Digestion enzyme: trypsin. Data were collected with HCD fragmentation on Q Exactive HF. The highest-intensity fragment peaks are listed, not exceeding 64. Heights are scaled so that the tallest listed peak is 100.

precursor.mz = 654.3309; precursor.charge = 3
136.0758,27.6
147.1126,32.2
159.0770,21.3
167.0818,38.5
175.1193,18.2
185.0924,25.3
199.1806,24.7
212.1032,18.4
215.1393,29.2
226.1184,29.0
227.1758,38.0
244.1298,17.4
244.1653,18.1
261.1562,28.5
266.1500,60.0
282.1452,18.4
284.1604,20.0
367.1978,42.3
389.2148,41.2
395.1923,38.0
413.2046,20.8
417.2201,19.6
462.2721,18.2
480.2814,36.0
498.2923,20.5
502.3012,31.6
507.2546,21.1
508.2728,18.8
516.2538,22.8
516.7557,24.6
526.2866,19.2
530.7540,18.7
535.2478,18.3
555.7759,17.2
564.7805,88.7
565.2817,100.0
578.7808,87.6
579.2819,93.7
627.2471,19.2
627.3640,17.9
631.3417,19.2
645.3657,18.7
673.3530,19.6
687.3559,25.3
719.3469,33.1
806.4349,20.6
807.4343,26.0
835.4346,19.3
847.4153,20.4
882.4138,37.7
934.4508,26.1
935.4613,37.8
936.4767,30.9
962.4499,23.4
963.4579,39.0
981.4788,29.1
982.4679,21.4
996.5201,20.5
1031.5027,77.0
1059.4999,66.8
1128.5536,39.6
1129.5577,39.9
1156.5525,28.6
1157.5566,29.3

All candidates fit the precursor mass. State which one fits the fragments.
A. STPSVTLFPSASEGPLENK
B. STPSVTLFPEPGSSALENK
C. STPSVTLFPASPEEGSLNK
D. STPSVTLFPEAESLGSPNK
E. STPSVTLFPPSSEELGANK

E fits best.

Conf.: secure
Assigned peaks:
  147.1126 y1
  244.1298 y2-NH3
  261.1562 y2
  266.1500 internal PSV-H2O
  282.1452 internal PPS
  284.1604 internal PSV
  389.2148 y4
  498.2923 internal PSVTL
  502.3012 y5
  507.2546 y10-H2O++
  516.2538 y10++
  516.7557 y10++ isotope
  555.7759 y11-H2O++
  564.7805 y11++
  565.2817 y11++ isotope
  631.3417 y6
  645.3657 internal PSVTLF
  847.4153 y8
  934.4508 y9
  1031.5027 y10
  1128.5536 y11
  1129.5577 y11 isotope